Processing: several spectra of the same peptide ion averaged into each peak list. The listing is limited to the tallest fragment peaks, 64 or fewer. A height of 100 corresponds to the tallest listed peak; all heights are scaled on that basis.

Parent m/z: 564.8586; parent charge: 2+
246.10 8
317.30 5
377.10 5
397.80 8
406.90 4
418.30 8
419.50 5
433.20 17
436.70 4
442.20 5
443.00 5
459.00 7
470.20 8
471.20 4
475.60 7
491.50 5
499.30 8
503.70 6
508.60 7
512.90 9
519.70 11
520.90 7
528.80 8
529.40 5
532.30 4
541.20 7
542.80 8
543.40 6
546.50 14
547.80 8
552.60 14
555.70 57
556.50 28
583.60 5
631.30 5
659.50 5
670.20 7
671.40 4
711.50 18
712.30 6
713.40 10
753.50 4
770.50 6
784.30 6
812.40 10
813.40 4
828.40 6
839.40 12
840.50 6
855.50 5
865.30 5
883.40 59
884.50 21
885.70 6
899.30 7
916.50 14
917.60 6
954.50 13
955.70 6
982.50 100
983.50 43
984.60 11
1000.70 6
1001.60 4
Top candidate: LVTRIQTAVK (0.99)
Modifications: none
Elemental formula: C50H93N15O14
Backbone bonds with an ion: 6 of 9
From protein: Chaperone protein Skp (skp, P0AEU7)
Position in protein: 116-125
Protein's organism: Escherichia coli
Peak labels: y2 at 246.10, y4 at 418.30, a4 at 442.20, b4 at 470.20, precursor-H2O^2 at 555.70, b6 at 711.50, b7 at 812.40, b7 isotope at 813.40, a8 at 855.50, b8 at 883.40, b8 isotope at 884.50, y8 at 916.50, y8 isotope at 917.60, a9 at 954.50, b9 at 982.50, b9 isotope at 983.50

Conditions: The analysed material came from Escherichia coli. The data were collected using CID fragmentation. Fragment m/z values are accurate only to about 0.5.